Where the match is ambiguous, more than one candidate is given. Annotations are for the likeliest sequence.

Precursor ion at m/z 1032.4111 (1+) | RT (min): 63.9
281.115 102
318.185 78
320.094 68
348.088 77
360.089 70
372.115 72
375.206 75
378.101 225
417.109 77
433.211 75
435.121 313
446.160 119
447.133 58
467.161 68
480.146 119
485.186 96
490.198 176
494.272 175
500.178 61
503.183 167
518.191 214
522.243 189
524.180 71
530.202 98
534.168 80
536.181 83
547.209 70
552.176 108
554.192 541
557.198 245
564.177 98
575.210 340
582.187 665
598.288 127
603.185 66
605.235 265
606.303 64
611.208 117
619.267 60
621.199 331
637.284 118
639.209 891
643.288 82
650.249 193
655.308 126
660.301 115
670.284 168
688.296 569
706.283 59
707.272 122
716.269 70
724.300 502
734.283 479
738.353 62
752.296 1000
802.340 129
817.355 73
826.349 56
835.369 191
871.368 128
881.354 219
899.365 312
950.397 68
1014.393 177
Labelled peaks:
- y2, 281.115
- int(FGL), 318.185
- int(DM[Oxidation]G), 320.094
- int(GFGL), 375.206
- b3, 378.101
- b4-H2O, 417.109
- y4-H2O, 433.211
- b4, 435.121
- int(DM[Oxidation]GF), 467.161
- b5-CH4SO, 518.191
- a5, 554.192
- b5-H2O, 564.177
- b6-CH4SO, 575.210
- b5, 582.187
- y5, 598.288
- a6, 611.208
- b6-H2O, 621.199
- b6, 639.209
- y6, 655.308
- b7-CH4SO, 688.296
- a7, 724.300
- b7-H2O, 734.283
- y7-CH4SO, 738.353
- b7, 752.296
- y7, 802.340
- b8-CH4SO, 835.369
- a8, 871.368
- b8-H2O, 881.354
- b8, 899.365
- prec-H2O, 1014.393
What it could be:
1. DDM[Oxidation]GFGLFD 99%
Modified residues: oxidation on M3; Molecular formula: C45H61N9O17S; Calculated mass: 1031.3906 Da; Explained intensity: 69%; Cleavages seen: 7 of 8; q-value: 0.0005; Precursor neutral mass: 1031.404 Da; Stretches of unproven order: none

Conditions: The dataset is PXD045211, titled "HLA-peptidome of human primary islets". Sample from Homo sapiens. The sample: material: pancreatic islets; clinical group: non-diabetic donor; treatment: none (untreated); extract: HLA class I-bound peptides (W6/32 immunoprecipitation). No protease step here; the peptides were measured undigested. Measurements were performed with timsTOF SCP as the instrument.